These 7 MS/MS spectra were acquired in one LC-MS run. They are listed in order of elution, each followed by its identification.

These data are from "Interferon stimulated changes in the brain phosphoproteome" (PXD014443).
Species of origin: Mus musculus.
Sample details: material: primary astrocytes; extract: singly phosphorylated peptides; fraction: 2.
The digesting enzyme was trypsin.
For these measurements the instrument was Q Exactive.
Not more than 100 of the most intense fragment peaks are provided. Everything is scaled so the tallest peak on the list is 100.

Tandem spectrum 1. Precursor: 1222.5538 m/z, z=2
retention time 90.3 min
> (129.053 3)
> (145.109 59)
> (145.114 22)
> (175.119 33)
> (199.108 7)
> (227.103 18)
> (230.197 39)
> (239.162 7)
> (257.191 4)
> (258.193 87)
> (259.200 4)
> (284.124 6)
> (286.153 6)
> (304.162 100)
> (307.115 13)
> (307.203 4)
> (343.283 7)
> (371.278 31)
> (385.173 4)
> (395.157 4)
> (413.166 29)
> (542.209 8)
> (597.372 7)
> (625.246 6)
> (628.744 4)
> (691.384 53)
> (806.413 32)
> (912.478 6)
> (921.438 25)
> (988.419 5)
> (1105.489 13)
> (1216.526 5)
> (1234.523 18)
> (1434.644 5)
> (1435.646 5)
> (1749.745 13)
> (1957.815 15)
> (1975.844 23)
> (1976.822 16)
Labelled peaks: 145.109 [tag ion]; 175.119 [y1]; 199.108 [internal PE-CO]; 227.103 [internal PE]; 230.197 [a1]; 258.193 [b1]; 284.124 [internal PEG]; 286.153 [y2-H2O]; 304.162 [y2]; 343.283 [a2]; 371.278 [b2]; 413.166 [internal PEGE]; 542.209 [internal PEGEE]; 597.372 [b4]; 691.384 [y4]; 806.413 [y5]; 912.478 [b7]; 921.438 [y6]; 988.419 [y16-H3PO4^2]; 1105.489 [y8-H3PO4]; 1234.523 [y9-H3PO4]; 1434.644 [y11-H3PO4]; 1435.646 [y11-H3PO4 13C]; 1749.745 [y14-H3PO4]; 1975.844 [y16-H3PO4]
What it could be:
- [+144.1021]-LLPEGEETVES[+79.9663]DDDK[+144.1021]DER 0.95
- [+144.1021]-LLPEGEET[+79.9663]VESDDDK[+144.1021]DER 0.05
The site of the modification is ambiguous.

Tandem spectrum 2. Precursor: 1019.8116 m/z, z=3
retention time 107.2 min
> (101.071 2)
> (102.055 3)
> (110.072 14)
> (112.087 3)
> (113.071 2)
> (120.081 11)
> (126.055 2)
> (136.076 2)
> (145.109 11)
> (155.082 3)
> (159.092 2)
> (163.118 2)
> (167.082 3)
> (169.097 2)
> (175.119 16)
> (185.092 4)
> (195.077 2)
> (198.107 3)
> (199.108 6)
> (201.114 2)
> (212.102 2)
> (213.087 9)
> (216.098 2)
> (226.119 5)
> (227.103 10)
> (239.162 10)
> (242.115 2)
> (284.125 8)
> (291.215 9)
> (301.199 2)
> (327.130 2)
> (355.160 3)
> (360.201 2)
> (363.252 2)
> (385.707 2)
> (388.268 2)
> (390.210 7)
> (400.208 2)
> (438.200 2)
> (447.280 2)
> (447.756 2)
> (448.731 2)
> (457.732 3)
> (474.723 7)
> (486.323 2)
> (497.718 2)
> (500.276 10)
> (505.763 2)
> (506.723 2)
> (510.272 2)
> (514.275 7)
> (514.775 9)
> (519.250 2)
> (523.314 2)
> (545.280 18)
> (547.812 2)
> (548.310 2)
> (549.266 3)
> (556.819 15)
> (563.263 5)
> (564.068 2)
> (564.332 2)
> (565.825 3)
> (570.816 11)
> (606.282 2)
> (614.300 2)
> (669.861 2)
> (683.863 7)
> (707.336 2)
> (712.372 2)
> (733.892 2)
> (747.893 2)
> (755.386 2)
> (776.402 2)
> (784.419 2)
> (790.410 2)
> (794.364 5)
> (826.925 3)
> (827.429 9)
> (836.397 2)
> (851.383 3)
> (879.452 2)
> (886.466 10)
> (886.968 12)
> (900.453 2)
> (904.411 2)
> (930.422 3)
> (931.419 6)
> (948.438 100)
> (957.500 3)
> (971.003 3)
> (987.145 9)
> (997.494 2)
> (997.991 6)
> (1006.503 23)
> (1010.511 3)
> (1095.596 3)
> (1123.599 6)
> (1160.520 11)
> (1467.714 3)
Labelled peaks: 102.055 [E immonium]; 112.087 [R-NH3 immonium]; 120.081 [F immonium]; 145.109 [tag ion]; 155.082 [internal PG]; 175.119 [y1]; 185.092 [internal PD-CO]; 199.108 [internal PE-CO]; 213.087 [internal PD]; 216.098 [internal NT]; 227.103 [internal PE]; 242.115 [internal PGS]; 284.125 [internal PEG]; 355.160 [internal PEGA]; 385.707 [b5-H3PO4^2]; 390.210 [y3]; 457.732 [b7-H3PO4^2]; 474.723 [y9^2]; 497.718 [b7-H2O^2]; 506.723 [b7^2]; 514.275 [b8-H3PO4^2]; 514.775 [b8-H3PO4^2 13C]; 519.250 [y4]; 545.280 [b3]; 563.263 [b8^2]; 570.816 [b9-H3PO4^2]; 606.282 [y5]; 614.300 [b4-H3PO4]; 683.863 [b11-H3PO4^2]; 707.336 [y6]; 712.372 [b12-H3PO4^2]; 747.893 [b13-H3PO4^2]; 794.364 [y7]; 826.925 [b15-H3PO4^2]; 827.429 [b6-H3PO4]; 851.383 [y8]; 930.422 [y9-H2O]; 931.419 [y9-NH3]; 948.438 [y9]; 987.145 [precursor-H3PO4^3]; 1006.503 [b18-H3PO4^2]; 1160.520 [y11]
What it could be:
- [+144.1021]-REDS[+79.9663]RGSLIPEGATGFPDPGSTSENTR 0.95

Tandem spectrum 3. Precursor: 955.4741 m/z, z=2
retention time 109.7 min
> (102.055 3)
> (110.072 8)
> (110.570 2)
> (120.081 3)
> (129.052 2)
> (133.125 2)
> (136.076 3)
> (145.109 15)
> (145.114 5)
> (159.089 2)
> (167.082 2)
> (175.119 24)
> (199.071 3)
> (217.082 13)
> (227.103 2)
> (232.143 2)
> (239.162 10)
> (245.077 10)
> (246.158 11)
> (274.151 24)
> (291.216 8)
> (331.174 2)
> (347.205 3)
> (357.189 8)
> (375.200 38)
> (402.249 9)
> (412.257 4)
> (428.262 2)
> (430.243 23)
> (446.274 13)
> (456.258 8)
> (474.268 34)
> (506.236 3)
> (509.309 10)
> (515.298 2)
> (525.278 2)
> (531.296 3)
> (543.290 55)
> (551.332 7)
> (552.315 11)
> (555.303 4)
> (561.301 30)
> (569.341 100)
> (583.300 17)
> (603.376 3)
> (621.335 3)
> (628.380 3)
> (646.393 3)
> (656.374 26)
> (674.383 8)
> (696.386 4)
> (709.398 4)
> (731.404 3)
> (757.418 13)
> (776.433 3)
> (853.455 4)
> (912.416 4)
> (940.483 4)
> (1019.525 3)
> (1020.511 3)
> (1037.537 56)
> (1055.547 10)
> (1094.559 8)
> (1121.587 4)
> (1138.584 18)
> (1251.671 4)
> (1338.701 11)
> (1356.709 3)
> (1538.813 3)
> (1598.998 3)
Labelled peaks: 102.055 [E immonium]; 145.109 [tag ion]; 175.119 [y1]; 246.158 [a1]; 274.151 [b1]; 347.205 [a2]; 357.189 [b2-H2O]; 375.200 [b2]; 446.274 [a3]; 456.258 [b3-H2O]; 474.268 [b3]; 543.290 [b4-H2O]; 551.332 [y5-H2O]; 552.315 [y5-NH3]; 561.301 [b4]; 569.341 [y5]; 646.393 [a5]; 656.374 [b5-H2O]; 674.383 [b5]; 709.398 [y7-H3PO4]; 757.418 [b6-H2O]; 853.455 [y9-H3PO4]; 940.483 [y10-H3PO4]; 1037.537 [y11-H3PO4]; 1138.584 [y12-H3PO4]; 1251.671 [y13-H3PO4]; 1338.701 [y14-H3PO4]; 1538.813 [y16-H3PO4]
What it could be:
- [+144.1021]-ETVSLTPSGSAS[+79.9663]PPSLR 0.99

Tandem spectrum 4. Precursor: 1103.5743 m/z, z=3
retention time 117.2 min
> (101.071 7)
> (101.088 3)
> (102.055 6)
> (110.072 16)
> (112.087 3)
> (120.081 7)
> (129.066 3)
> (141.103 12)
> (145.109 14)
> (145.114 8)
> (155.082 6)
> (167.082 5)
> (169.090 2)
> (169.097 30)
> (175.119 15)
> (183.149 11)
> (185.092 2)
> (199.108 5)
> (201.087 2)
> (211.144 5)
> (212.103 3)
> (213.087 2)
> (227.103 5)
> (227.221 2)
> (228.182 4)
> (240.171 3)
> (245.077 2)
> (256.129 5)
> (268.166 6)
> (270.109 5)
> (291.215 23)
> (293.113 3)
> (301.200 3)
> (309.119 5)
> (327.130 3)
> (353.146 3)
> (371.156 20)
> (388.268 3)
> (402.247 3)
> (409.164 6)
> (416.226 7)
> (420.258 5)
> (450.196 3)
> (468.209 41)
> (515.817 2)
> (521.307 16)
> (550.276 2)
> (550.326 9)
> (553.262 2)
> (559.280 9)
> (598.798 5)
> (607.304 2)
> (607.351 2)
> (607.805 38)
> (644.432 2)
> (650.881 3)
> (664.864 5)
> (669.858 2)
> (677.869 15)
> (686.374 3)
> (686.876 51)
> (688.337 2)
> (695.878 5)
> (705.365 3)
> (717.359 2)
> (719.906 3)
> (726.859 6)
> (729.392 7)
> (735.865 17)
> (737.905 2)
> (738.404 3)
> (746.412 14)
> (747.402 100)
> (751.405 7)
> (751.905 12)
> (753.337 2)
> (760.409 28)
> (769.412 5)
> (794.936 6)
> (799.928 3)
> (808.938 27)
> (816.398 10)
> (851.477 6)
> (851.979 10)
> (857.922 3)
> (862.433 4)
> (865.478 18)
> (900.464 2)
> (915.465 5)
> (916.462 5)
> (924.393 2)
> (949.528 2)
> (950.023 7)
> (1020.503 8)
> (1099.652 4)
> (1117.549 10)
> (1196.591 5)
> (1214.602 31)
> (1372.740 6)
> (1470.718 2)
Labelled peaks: 102.055 [E immonium]; 112.087 [R-NH3 immonium]; 120.081 [F immonium]; 141.103 [internal PA-CO]; 145.109 [tag ion]; 155.082 [internal PG]; 169.097 [internal PA]; 183.149 [internal PI-CO]; 185.092 [internal DP-CO]; 199.108 [internal PE-CO]; 211.144 [internal PI]; 213.087 [internal DP]; 227.103 [internal PE]; 256.129 [internal PGT]; 268.166 [internal PAV]; 291.215 [y1]; 371.156 [internal PGTD]; 402.247 [y2-H2O]; 420.258 [y2]; 468.209 [internal PPGTD]; 515.817 [b6^2]; 521.307 [y3]; 550.276 [y9-H2O^2]; 550.326 [b7-H3PO4^2]; 559.280 [y9^2]; 598.798 [y10-H2O^2]; 607.805 [y10^2]; 644.432 [b3]; 686.876 [b10-H3PO4^2]; 726.859 [b10-H2O^2]; 729.392 [y5-H2O]; 735.865 [b10^2]; 747.402 [y5]; 760.409 [b11-H3PO4^2]; 808.938 [b12-H3PO4^2]; 857.922 [b12^2]; 862.433 [y6]; 865.478 [b13-H3PO4^2]; 949.528 [b15-H3PO4^2]; 1020.503 [y8]; 1099.652 [b7-H3PO4]; 1117.549 [y9]; 1196.591 [y10-H2O]; 1214.602 [y10]; 1372.740 [b10-H3PO4]; 1470.718 [b10]
What it could be:
- [+144.1021]-NK[+144.1021]LTRES[+79.9663]GTDFPIPAVPPGTDPETEK[+144.1021] 0.85
- [+144.1021]-NK[+144.1021]LT[+79.9663]RESGTDFPIPAVPPGTDPETEK[+144.1021] 0.05
The site of the modification is ambiguous.

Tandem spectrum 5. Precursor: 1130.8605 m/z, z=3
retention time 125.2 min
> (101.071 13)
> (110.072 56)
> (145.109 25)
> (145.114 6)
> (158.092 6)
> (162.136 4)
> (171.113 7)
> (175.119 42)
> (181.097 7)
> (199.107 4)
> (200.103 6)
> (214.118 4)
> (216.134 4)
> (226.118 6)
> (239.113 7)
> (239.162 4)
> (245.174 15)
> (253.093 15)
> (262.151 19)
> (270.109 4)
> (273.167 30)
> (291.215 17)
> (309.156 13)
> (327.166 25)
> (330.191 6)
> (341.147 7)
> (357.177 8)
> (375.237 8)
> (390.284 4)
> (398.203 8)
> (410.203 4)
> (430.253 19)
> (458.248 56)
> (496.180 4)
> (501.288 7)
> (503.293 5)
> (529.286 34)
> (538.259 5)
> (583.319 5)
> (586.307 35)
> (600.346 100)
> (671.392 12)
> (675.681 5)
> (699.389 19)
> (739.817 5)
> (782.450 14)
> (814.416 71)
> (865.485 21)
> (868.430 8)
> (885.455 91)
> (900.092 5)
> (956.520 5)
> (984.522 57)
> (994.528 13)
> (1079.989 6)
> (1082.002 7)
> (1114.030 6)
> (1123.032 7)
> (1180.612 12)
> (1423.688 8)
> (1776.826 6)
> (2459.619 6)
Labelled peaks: 101.071 [Q immonium]; 110.072 [H immonium]; 145.109 [tag ion]; 158.092 [y1-NH3]; 171.113 [internal GL]; 175.119 [y1]; 181.097 [internal PT-H2O]; 199.107 [internal PT]; 200.103 [internal QA]; 226.118 [internal PQ]; 239.113 [internal TH]; 245.174 [a1]; 253.093 [internal HD]; 262.151 [y2]; 273.167 [b1]; 309.156 [internal PTQ-H2O]; 327.166 [internal PTQ]; 330.191 [b2]; 357.177 [internal AGLD]; 375.237 [y3]; 398.203 [internal PTQA]; 430.253 [a3]; 458.248 [b3]; 496.180 [internal HDNE]; 501.288 [a4]; 503.293 [y4]; 529.286 [b4]; 583.319 [y5-NH3]; 586.307 [b5]; 600.346 [y5]; 671.392 [a6]; 699.389 [b6]; 782.450 [y7-H3PO4]; 814.416 [b7]; 868.430 [b8-NH3]; 885.455 [b8]; 984.522 [b9]
What it could be:
- [+144.1021]-QGQAGLDAVPTQAATHDNEWEM[+15.9949]LS[+79.9663]PQLSR 0.95

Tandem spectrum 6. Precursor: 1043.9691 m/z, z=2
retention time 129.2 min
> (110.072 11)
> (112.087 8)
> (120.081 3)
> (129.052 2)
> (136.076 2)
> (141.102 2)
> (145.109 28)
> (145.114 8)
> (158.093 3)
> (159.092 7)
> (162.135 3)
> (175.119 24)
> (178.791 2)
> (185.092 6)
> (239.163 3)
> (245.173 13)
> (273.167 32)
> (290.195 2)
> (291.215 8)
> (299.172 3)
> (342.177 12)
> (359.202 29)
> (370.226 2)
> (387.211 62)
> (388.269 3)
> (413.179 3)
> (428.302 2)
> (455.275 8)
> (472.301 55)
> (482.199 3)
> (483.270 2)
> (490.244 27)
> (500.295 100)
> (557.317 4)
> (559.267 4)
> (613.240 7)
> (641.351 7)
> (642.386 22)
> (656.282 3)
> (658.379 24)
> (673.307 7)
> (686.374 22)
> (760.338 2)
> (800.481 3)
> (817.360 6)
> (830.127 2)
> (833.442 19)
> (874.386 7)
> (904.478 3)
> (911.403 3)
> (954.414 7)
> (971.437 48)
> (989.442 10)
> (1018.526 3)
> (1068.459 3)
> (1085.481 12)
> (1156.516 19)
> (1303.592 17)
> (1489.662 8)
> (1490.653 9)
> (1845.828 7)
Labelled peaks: 112.087 [R-NH3 immonium]; 120.081 [F immonium]; 145.109 [tag ion]; 158.093 [y1-NH3]; 159.092 [W immonium]; 175.119 [y1]; 185.092 [internal PS]; 245.173 [a1]; 273.167 [b1]; 342.177 [y3-NH3]; 359.202 [y3]; 387.211 [b2]; 413.179 [internal PGGSN]; 472.301 [a3]; 483.270 [b3-NH3]; 490.244 [y4]; 500.295 [b3]; 559.267 [y5-H3PO4]; 658.379 [a4]; 673.307 [y6-H3PO4]; 686.374 [b4]; 760.338 [y7-H3PO4]; 817.360 [y8-H3PO4]; 833.442 [b5]; 874.386 [y9-H3PO4]; 904.478 [b6]; 971.437 [y10-H3PO4]; 1018.526 [b7]; 1085.481 [y11-H3PO4]; 1156.516 [y12-H3PO4]; 1303.592 [y13-H3PO4]; 1489.662 [y14-H3PO4]; 1490.653 [y14-H3PO4 13C]
What it could be:
- [+144.1021]-QNLWFANPGGSNS[+79.9663]MPSR 0.98

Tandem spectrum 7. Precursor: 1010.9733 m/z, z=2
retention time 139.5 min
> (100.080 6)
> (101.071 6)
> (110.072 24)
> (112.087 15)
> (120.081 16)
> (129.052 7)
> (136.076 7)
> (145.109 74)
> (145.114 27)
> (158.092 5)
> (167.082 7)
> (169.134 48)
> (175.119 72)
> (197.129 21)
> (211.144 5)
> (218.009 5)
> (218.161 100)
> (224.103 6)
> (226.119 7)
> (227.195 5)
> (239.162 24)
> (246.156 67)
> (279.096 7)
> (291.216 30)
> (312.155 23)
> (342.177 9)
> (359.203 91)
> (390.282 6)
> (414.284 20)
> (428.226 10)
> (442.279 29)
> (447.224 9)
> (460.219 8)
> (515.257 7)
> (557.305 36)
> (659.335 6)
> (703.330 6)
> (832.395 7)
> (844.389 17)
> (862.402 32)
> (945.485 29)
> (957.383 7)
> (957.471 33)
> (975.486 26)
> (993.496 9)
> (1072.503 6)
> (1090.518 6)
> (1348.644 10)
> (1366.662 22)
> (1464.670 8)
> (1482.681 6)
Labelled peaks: 112.087 [R-NH3 immonium]; 136.076 [Y immonium]; 145.109 [tag ion]; 158.092 [y1-NH3]; 169.134 [internal PV-CO]; 175.119 [y1]; 197.129 [internal PV]; 211.144 [internal LP]; 218.161 [a1]; 246.156 [b1]; 279.096 [internal DY]; 312.155 [internal PVD]; 342.177 [y3-NH3]; 359.203 [y3]; 414.284 [a3]; 428.226 [y4-H3PO4]; 442.279 [b3]; 515.257 [y5-H3PO4]; 557.305 [b4]; 703.330 [internal PVDYID]; 862.402 [y8-H3PO4]; 975.486 [y9-H3PO4]; 1090.518 [y10-H3PO4]; 1366.662 [y12-H3PO4]
What it could be:
- [+144.1021]-TPVDYIDLPYSSS[+79.9663]PSR 0.95